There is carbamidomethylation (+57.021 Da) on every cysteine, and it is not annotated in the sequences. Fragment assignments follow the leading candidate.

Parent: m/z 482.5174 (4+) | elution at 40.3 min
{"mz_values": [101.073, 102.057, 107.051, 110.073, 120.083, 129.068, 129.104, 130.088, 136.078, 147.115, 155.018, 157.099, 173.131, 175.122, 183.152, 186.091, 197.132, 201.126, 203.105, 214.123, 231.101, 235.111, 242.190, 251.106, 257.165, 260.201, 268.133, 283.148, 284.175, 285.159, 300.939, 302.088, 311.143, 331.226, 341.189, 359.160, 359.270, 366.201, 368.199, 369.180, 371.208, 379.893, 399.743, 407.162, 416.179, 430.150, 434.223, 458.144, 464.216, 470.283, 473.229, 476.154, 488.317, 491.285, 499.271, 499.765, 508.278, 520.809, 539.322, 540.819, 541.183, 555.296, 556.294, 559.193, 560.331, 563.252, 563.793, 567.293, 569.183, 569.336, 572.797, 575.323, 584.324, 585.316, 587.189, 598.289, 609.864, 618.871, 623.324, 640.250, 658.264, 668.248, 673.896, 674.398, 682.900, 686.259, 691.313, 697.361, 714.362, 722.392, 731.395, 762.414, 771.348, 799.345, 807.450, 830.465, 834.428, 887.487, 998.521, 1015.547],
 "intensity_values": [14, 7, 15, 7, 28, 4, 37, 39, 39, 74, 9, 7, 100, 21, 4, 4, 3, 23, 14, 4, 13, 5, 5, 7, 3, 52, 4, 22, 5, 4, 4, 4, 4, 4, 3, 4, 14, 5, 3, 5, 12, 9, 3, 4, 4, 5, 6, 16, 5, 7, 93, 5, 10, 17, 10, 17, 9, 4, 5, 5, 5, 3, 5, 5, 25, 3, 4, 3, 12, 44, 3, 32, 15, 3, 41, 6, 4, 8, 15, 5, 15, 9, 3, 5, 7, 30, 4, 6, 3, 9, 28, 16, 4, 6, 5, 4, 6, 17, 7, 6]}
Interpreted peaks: 175.122 = y1 +R | 331.226 = y2 +R | 399.743 = y6(2+) | 520.809 = y8(2+) +IE | 569.336 = y9(2+) +P | 379.893 = y9(3+) | 618.871 = y10(2+) +V | 682.900 = y11(2+) +Q | 157.099 = b2 +VG | 214.123 = b3 +G | 285.159 = b4 +A | 563.252 = b6 +N[Deamidated]Y | 691.313 = b7 +Q | 560.331 = y9-18(2+) | 609.864 = y10-18(2+) | 673.896 = y11-18(2+) | 129.104 = a2 | 257.165 = a4 | 101.073 = imm Q | 102.057 = imm E | 136.078 = imm Y | 674.398 = y11-18(2+)+i
Leading candidate: VGGAN[Deamidated]YQVPIEVRPDRR, fairly confident
Mods: deamidation on N5
Calculated monoisotopic mass: 1926.0072 Da
Bond coverage: 10 of 16
Organism: Brochothrix thermosphacta
Observed mass: 1926.040 Da

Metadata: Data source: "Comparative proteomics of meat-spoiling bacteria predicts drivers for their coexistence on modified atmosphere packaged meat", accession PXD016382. Recorded for this sample: material: bacterial cells; medium: meat simulation medium; time: exponential growth phase. The digestion used trypsin. The measurements used Q Exactive HF-X as the mass spectrometer and HCD for fragmentation.